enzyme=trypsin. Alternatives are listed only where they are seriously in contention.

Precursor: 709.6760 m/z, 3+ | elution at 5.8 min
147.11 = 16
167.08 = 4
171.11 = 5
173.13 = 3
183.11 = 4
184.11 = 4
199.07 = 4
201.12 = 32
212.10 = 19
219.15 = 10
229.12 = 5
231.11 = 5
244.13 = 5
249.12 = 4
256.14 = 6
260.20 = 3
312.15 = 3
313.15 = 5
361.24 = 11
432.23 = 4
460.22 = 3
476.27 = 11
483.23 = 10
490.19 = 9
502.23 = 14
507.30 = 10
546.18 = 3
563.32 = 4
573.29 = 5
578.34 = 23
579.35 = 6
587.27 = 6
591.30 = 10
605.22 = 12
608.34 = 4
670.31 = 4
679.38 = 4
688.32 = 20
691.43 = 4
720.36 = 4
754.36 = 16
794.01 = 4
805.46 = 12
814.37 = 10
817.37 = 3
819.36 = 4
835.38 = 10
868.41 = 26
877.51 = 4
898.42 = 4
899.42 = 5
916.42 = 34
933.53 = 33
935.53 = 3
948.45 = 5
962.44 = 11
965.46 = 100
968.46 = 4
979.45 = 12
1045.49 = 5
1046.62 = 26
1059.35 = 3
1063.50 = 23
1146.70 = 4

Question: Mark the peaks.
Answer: 147.11 -> y1+ | 184.11 -> int PN-CO | 201.12 -> a2+ | 212.10 -> int PN | 229.12 -> b2+ | 244.13 -> int DK | 260.20 -> y2+ | 361.24 -> y3+ | 476.27 -> y4+ | 483.23 -> y8++ | 490.19 -> int PNYD | 573.29 -> y5-H2O+ | 587.27 -> b5+ | 591.30 -> y5+ | 605.22 -> int PNYDD | 670.31 -> b6-H2O+ | 720.36 -> y12++ | 754.36 -> y6+ | 817.37 -> b14-H2O++ | 868.41 -> y7+ | 898.42 -> b8-H2O+ | 916.42 -> b8+ | 965.46 -> y8+ | 1045.49 -> b9-H2O+ | 1063.50 -> b9+

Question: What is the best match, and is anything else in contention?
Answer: DIDKDTIDFVPNYDDTLK
Confidence in the match: 99%
Likely also present: EFKDPTNFVLGANIAGFRK (3+, m/z 708.71): 507.30 -> y4+ | 578.34 -> y5+ | 691.43 -> y6+ | 805.46 -> y7+ | 933.53 -> y9+ | 979.45 -> b8+ | 1046.62 -> y10+